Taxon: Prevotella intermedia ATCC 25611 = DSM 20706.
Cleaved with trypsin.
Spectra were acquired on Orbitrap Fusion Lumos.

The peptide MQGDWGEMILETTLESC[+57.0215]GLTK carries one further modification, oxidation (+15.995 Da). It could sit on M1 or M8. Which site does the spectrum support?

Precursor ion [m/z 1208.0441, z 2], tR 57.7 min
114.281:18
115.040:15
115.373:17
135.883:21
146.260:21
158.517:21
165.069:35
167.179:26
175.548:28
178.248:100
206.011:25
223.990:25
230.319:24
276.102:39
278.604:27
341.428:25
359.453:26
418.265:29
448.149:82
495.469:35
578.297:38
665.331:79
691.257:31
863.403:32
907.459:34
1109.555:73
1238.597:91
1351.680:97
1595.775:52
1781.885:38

Judged by b2 at 276.102, b4 at 448.149 and y16 at 1781.885, the fit is to M1 and not to M8. M1 carries the modification: M[+15.9949]QGDWGEMILETTLESC[+57.0215]GLTK.

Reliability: 99%
Ion assignments: 276.102 [b2] | 418.265 [y4] | 448.149 [b4] | 578.297 [y5] | 665.331 [y6] | 691.257 [b6] | 907.459 [y8] | 1109.555 [y10] | 1238.597 [y11] | 1351.680 [y12] | 1781.885 [y16]